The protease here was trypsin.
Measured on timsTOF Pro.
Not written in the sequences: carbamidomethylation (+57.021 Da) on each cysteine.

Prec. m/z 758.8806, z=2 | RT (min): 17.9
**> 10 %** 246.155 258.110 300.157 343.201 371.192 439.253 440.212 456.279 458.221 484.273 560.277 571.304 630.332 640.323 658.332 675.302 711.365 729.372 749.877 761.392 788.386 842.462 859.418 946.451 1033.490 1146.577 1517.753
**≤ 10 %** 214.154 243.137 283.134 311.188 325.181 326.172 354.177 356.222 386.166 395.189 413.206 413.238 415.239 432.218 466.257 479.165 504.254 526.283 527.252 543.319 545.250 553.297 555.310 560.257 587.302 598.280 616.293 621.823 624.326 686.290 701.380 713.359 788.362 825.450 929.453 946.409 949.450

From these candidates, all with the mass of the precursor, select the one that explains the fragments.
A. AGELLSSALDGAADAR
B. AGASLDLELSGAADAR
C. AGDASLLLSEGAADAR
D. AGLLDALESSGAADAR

(A)
For the b and y ions, the match counts are 17 for A, 3 for B, 3 for C and 3 for D.

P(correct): 99%
Assigned peaks:
- y(2), 246.16
- b(3), 258.11
- int(GEL), 300.16
- b(4), 371.19
- int(GELL), 413.24
- y(4), 432.22
- a(5), 456.28
- b(5)-H2O, 466.26
- b(5), 484.27
- b(6)-H2O, 553.30
- y(6), 560.28
- b(6), 571.30
- y(13)-NH3^2, 621.82
- y(13)^2, 630.33
- b(7)-H2O, 640.32
- b(7), 658.33
- y(7), 675.30
- a(8), 701.38
- b(8)-H2O, 711.37
- b(8), 729.37
- precursor-H2O^2, 749.88
- y(8), 788.39
- b(9), 842.46
- y(9), 859.42
- y(10), 946.45
- y(11), 1033.49
- y(12), 1146.58